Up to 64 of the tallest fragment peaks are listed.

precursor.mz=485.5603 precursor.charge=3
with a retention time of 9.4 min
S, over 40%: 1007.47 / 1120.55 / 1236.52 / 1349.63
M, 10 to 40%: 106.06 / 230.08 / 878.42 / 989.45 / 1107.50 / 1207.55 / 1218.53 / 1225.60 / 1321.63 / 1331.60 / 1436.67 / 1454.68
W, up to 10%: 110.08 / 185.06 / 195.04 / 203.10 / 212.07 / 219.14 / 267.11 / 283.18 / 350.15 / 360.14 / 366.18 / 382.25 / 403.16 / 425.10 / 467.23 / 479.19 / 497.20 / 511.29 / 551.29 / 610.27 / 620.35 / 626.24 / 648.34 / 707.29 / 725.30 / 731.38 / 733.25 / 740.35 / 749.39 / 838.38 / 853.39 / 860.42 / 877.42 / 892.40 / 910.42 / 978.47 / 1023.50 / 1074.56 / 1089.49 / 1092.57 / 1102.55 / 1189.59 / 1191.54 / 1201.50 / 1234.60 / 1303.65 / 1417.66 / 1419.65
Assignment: DNPGKVEHTEELS, near certain, 99%
PTMs: none
Monoisotopic mass: 1453.6685 Da
Intensity explained: 58%
Protein: Interferon gamma receptor 1 (IFNGR1, P15260)
Location: 338-350
Taxon: Homo sapiens
Stretches of unproven order: D1-N2, P3-E7
Marked peaks: 219.14 is y2, 1225.60 is y11, 230.08 is b2, 740.35 is b7, 877.42 is b8, 978.47 is b9, 1107.50 is b10, 1236.52 is b11, 1349.63 is b12, 1207.55 is y11-H2O, 1321.63 is y12-H2O, 212.07 is b2-H2O, 860.42 is b8-NH3, 1089.49 is b10-H2O, 1218.53 is b11-H2O, 610.27 is b11-NH3²⁺, 1331.60 is b12-H2O, 1454.68 is parent, 267.11 is internal-EH, 283.18 is internal-PGK, 360.14 is internal-TEE, 366.18 is internal-VEH, 382.25 is internal-PGKV, 467.23 is internal-VEHT, 497.20 is internal-EHTE, 511.29 is internal-PGKVE, 648.34 is internal-PGKVEH

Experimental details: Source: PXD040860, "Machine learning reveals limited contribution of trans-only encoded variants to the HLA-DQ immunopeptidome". The sample was taken from Homo sapiens. Sample conditions: run type: fraction series; strain: IHW09090; material: HLA-homozygous B lymphoblastoid cells; medium: RPMI with 15% fetal bovine serum and sodium pyruvate; extract: HLA-DQ-bound peptides (SPVL3 antibody affinity eluate); fraction: RP-HPLC fraction 15. Undigested sample; no protease applied. Instrument of acquisition: TripleTOF 5600.